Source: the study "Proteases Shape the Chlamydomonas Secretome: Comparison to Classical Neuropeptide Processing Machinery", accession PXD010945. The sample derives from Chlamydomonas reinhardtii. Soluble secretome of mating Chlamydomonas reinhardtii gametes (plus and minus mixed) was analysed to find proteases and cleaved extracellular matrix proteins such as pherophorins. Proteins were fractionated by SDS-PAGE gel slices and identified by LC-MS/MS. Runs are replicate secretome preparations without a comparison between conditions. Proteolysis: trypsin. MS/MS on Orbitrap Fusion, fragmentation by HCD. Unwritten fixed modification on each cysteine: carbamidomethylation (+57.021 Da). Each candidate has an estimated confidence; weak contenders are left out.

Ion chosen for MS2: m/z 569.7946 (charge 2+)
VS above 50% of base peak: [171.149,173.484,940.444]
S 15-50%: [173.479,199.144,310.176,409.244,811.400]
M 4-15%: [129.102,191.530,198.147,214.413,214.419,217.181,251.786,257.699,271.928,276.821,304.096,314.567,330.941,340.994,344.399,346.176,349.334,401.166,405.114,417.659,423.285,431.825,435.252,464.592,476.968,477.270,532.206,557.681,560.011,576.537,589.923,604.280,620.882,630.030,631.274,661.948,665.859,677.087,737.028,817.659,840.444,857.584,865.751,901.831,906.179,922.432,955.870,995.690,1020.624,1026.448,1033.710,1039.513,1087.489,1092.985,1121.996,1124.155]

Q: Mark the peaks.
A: y8+ at 940.444, a2+ at 171.149, b2+ at 199.144, y7+ at 811.400, y3+ at 409.244, y2+ at 310.176, int. GMD at 304.096, b6+ at 631.274, y9+ at 1039.513, y8-H2O+ at 922.432, y1-H2O+ at 129.102

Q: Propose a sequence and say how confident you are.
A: {"VVEGMDVVYK": 0.99}

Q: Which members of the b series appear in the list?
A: b2 and b6.